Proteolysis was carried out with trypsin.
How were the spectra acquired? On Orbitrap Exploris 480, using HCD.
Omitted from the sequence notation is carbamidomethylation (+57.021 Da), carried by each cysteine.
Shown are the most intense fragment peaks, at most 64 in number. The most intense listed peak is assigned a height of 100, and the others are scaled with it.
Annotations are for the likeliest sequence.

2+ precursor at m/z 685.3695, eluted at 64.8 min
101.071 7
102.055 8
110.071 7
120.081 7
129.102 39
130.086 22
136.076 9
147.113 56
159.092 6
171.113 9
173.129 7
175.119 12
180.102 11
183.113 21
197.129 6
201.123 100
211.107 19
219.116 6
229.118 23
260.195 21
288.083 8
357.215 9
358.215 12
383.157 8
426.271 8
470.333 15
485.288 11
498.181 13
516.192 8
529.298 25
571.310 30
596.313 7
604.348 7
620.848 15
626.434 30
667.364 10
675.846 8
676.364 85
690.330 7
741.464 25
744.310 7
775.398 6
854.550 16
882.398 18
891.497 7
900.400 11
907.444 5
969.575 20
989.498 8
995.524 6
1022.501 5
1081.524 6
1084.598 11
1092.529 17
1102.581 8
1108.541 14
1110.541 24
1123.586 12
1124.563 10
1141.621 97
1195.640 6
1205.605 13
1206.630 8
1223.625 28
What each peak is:
a1 102.06
y1-H2O 129.10
y1-NH3 130.09
y1 147.11
a2 201.12
b2-H2O 211.11
b2 229.12
y2 260.20
GDD internal 288.08
b4-H2O 383.16
y4 470.33
y8++ 485.29
b5-H2O 498.18
b5 516.19
y10++ 571.31
y11++ 620.85
y5 626.43
precursor-H2O++ 676.36
y6 741.46
b7 744.31
y7 854.55
b8-H2O 882.40
b8 900.40
y8 969.58
y9 1084.60
b10-H2O 1092.53
b10 1110.54
y10 1141.62
b11-H2O 1205.61
b11 1223.63
Likeliest peptide: EVGDDIDRPLIK (very strong)
Molecular formula: C59H100N16O21
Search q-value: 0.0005
Precursor neutral mass: 1368.724 Da
Peptide ends: one end was not made by the enzyme
Residues whose order the peaks leave open: P9-L10